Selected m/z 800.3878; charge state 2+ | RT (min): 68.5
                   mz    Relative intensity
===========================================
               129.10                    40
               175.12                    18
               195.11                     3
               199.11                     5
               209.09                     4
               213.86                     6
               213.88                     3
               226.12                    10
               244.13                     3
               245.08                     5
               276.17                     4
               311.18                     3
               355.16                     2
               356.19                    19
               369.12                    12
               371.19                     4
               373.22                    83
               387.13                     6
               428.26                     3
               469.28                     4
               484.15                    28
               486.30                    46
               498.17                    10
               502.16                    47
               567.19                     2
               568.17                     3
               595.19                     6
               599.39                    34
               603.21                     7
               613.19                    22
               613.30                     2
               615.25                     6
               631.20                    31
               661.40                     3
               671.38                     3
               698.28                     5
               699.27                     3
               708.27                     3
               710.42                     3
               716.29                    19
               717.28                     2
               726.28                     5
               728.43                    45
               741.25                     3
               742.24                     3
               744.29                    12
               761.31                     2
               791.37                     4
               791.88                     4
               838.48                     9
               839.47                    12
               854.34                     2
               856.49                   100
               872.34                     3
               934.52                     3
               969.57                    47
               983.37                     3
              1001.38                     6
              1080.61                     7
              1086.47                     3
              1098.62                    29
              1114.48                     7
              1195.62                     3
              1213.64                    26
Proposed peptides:
1) C[Pyro-carbamidomethyl]DKDEIQEILPTR, leaning, 75%
2) another sequence or form, doubtful, 25%
Fragment ions: 175.12: y1 | 199.11: PT internal | 244.13: DK internal | 245.08: DE internal | 276.17: y2 | 356.19: y3-NH3 | 369.12: b3-H2O | 371.19: EIQ internal | 373.22: y3 | 387.13: b3 | 469.28: y4-NH3 | 484.15: b4-H2O | 486.30: y4 | 502.16: b4 | 599.39: y5 | 603.21: a5 | 613.19: b5-H2O | 631.20: b5 | 671.38: y11^2 | 710.42: y6-H2O | 716.29: a6 | 726.28: b6-H2O | 728.43: y6 | 744.29: b6 | 791.88: prec-NH3^2 | 838.48: y7-H2O | 839.47: y7-NH3 | 854.34: b7-H2O | 856.49: y7 | 872.34: b7 | 969.57: y8 | 983.37: b8-H2O | 1001.38: b8 | 1080.61: y9-H2O | 1098.62: y9 | 1114.48: b9 | 1213.64: y10

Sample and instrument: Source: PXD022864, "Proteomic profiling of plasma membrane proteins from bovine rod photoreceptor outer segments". Species listed for the study: Bos taurus and Mus musculus. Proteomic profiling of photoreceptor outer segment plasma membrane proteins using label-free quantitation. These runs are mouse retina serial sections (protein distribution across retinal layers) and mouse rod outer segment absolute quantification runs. The sample: material: retina serial section; section number: 2. enzyme=trypsin. Tandem mass spectra were obtained on Q Exactive HF by means of HCD fragmentation.